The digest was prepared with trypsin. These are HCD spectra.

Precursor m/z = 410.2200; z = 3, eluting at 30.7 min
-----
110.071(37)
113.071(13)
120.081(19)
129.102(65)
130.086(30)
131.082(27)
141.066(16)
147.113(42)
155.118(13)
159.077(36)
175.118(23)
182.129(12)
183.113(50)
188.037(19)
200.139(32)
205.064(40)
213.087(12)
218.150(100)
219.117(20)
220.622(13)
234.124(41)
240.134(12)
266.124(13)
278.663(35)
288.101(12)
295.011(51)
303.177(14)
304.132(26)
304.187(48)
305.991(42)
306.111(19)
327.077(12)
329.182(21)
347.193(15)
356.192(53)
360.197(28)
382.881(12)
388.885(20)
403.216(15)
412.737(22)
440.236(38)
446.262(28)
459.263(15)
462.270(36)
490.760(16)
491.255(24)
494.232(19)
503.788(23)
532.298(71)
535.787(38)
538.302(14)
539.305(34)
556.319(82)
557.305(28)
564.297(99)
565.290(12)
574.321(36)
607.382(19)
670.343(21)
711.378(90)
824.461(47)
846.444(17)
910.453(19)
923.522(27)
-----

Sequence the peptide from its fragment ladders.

Given a precursor m/z of 410.2200 and a charge of 3+, the neutral mass equals 1227.638 Da.

For the y series, read from the C-terminus and start from water plus a proton (19.018):
y1 147.113: +128.095 = K
y2 218.150: +71.037 = A
y3 347.193: +129.043 = E
y4 446.262: +99.069 = V
y5 574.321: +128.059 = Q
y6 711.378: +137.057 = H
y7 824.461: +113.083 = L/I
y8 923.522: +99.061 = V
Mass difference, last y ion to MH+: 305.12 = an unassigned stretch

Stepping through the b ions from the N-terminus, beginning from a proton (1.007):
b2 159.077: +158.070 = possibly A + S, or G + T (order not shown)
b3 306.111: +147.034 = M(+15.99)

Result: [gap 158.070]M(ox)VLHQVEAK, incomplete where a mass is shown. Leu and Ile weigh the same, so both are written L.

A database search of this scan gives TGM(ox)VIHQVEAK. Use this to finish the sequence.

158.070 Da is TG, whose residues add up to 158.069.
Whole peptide: calculated 1227.628 Da, measured 1227.638.

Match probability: 0.90
Peak identities:
ion	m/z
y1	147.11
y2	218.15
y3	347.19
y4	446.26
y5	574.32
y6	711.38
y6^2	356.19
y7	824.46
y7^2	412.74
y8	923.52
y8^2	462.27
y9^2	535.79
y10^2	564.30
b2	159.08
b3	306.11
y1-18	129.10
y1-17	130.09
y2-18	200.14
y3-18	329.18
y5-18^2	278.66
y9-64^2	503.79
y10-64^2	532.30
b2-18	141.07
b3-18	288.10
a2	131.08
parent-64^3	388.89
int GM(ox)	205.06
int HQ	266.12
int GM(ox)V	304.13
int M(ox)VI	360.20
int HQVE	494.23
imm H	110.07